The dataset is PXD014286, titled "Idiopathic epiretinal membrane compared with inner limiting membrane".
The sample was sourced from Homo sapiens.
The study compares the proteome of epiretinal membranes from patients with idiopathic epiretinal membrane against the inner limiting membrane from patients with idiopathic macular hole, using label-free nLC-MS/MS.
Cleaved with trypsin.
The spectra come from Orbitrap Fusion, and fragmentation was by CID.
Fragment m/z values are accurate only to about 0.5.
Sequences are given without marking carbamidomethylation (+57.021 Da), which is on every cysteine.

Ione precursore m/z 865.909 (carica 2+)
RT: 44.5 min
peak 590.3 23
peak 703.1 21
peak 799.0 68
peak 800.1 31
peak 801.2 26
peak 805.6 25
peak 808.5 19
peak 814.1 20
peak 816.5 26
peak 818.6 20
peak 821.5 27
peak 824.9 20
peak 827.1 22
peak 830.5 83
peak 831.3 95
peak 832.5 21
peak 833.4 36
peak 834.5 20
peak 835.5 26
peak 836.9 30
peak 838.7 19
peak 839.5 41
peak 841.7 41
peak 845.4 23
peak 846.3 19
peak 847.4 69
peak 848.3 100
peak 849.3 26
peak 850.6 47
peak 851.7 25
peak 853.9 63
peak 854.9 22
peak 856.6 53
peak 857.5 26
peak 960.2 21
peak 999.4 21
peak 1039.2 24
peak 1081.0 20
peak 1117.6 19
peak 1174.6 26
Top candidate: FDM(+15.99)FGDGELLTQVSR
Certainty: probable
Alternative assignments: n/a
Formula: C75H115N19O26S
Calculated mass: 1729.7981 Da
Intensity explained: 11%
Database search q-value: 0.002
Protein's organism: Homo sapiens
Fragment matches:
peak 590.3 23 <y5>
peak 703.1 21 <?>
peak 799.0 68 <?>
peak 800.1 31 <?>
peak 801.2 26 <?>
peak 805.6 25 <?>
peak 808.5 19 <?>
peak 814.1 20 <?>
peak 816.5 26 <y7>
peak 818.6 20 <?>
peak 821.5 27 <?>
peak 824.9 20 <?>
peak 827.1 22 <?>
peak 830.5 83 <?>
peak 831.3 95 <?>
peak 832.5 21 <?>
peak 833.4 36 <?>
peak 834.5 20 <?>
peak 835.5 26 <?>
peak 836.9 30 <?>
peak 838.7 19 <?>
peak 839.5 41 <?>
peak 841.7 41 <?>
peak 845.4 23 <?>
peak 846.3 19 <?>
peak 847.4 69 <?>
peak 848.3 100 <?>
peak 849.3 26 <?>
peak 850.6 47 <?>
peak 851.7 25 <?>
peak 853.9 63 <?>
peak 854.9 22 <?>
peak 856.6 53 <p-H2O^2>
peak 857.5 26 <?>
peak 960.2 21 <?>
peak 999.4 21 <?>
peak 1039.2 24 <?>
peak 1081.0 20 <?>
peak 1117.6 19 <y10>
peak 1174.6 26 <y11>